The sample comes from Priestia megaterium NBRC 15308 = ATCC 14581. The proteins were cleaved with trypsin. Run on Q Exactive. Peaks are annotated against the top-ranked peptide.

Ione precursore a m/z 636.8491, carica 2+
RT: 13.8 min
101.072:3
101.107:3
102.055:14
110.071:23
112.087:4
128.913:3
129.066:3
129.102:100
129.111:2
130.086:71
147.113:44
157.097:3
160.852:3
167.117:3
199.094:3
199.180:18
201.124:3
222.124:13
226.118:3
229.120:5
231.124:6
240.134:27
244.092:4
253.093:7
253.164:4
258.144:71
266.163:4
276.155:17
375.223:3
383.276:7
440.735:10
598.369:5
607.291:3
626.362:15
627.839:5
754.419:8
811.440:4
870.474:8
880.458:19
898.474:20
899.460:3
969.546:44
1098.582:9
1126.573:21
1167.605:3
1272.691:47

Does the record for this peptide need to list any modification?
The answer is no.

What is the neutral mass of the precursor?
The value is 1271.684 Da, the product of (m/z − 1.00728) and 2.

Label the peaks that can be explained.
- 147.113: y1 +K
- 276.155: y2 +E
- 375.223: y3 +V
- 383.276: b3 +IIR
- 626.362: b5 +NE
- 754.419: b6 +Q
- 811.440: b7 +G
- 898.474: b8 +S
- 1126.573: b10 +VE
- 129.102: y1-18
- 130.086: y1-17
- 258.144: y2-18
- 880.458: b8-18
- 440.735: b8-18^2
- 199.180: a2
- 598.369: a5
- 870.474: a8
- 1098.582: a10
- 627.839: p-18^2
- 1272.691: p
- 244.092: internal NE
- 101.072: Q immonium
- 101.107: K immonium
- 102.055: E immonium
- 112.087: R-17 immonium

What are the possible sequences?
1. IIRNEQGSVEK [0.99]

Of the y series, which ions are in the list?
y1, y2 and y3.